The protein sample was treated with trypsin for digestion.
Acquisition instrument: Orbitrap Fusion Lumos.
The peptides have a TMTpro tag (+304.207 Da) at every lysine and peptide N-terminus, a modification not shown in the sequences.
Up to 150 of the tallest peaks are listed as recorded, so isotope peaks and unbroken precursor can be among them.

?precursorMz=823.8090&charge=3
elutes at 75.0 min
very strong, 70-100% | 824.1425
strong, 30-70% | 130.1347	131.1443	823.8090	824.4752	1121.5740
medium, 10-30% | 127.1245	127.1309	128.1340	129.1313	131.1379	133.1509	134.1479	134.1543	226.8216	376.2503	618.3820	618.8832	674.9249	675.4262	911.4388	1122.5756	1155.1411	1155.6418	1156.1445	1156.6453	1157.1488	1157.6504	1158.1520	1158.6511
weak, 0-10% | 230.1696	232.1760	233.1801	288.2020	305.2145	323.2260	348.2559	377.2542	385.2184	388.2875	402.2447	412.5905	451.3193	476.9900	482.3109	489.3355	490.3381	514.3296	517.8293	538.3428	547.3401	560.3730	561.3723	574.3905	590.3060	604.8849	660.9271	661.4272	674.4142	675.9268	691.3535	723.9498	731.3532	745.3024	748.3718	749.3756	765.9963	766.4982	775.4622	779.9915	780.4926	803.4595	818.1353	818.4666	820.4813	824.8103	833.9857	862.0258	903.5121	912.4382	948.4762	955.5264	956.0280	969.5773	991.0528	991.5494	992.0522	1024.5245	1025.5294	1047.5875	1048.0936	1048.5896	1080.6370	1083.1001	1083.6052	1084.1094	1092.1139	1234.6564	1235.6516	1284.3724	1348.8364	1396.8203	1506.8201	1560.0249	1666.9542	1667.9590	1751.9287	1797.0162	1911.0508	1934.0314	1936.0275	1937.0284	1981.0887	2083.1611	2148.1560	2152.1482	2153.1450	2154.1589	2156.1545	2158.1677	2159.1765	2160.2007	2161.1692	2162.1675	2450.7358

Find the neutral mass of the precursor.
Mass (neutral) 2468.405 Da, computed as (m/z − 1.00728) × 3.

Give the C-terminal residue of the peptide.
Arginine, i.e. R.

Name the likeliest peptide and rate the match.
* ALANEKLPIYGTGMNIR (99%)

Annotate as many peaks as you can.
reporter ion 127.1245, reporter ion 127.1309, reporter ion 128.1340, reporter ion 129.1313, reporter ion 130.1347, reporter ion 131.1379, reporter ion 131.1443, reporter ion 133.1509, reporter ion 134.1479, reporter ion 134.1543, y2 288.2020, intact tag 305.2145, a1 348.2559, b1 376.2503, b1 isotope 377.2542, y3-NH3 385.2184, y3 402.2447, b2 489.3355, b2 isotope 490.3381, b3 560.3730, b3 isotope 561.3723, y5 590.3060, b6^2+ 618.3820, b6^2+ isotope 618.8832, b4 674.4142, b7^2+ 674.9249, b7^2+ isotope 675.4262, b7^2+ 2nd isotope 675.9268, y6 691.3535, y7-NH3 731.3532, y7 748.3718, y7 isotope 749.3756, a5 775.4622, b9^2+ 779.9915, b9^2+ isotope 780.4926, b5 803.4595, precursor-NH3^3+ 818.1353, precursor-NH3^3+ isotope 818.4666, precursor^3+ 823.8090, precursor^3+ isotope 824.1425, precursor^3+ 2nd isotope 824.4752, precursor^3+ 3rd isotope 824.8103, y12^2+ 833.9857, y8 911.4388, y8 isotope 912.4382, y14^2+ 955.5264, y15^2+ 991.0528, y9 1024.5245, y9 isotope 1025.5294, y16^2+ 1047.5875, y16^2+ isotope 1048.0936, y16^2+ 2nd isotope 1048.5896, b15-NH3^2+ 1083.1001, b15-NH3^2+ isotope 1083.6052, b15-NH3^2+ 2nd isotope 1084.1094, y10 1121.5740, y10 isotope 1122.5756, y11 1234.6564, y11 isotope 1235.6516, b7 1348.8364, y12 1666.9542, y12 isotope 1667.9590, y15 1981.0887